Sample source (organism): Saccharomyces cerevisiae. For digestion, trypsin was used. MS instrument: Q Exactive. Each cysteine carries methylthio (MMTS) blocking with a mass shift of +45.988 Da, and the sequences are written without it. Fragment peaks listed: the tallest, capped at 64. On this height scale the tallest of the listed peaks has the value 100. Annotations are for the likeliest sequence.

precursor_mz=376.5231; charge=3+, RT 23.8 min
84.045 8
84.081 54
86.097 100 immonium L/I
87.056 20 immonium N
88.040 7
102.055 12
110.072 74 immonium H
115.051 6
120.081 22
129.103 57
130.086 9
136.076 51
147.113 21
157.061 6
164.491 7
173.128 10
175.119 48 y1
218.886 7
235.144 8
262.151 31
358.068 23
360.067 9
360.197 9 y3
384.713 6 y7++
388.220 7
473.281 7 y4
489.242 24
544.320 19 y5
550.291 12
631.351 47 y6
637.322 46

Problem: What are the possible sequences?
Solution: SNSAHSALNAR
Confidence: confident

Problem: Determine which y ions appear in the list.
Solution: y1, y3, y4, y5, y6 and y7.

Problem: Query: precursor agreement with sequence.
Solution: With a calculated m/z of 376.5233, the error comes to -0.4 ppm.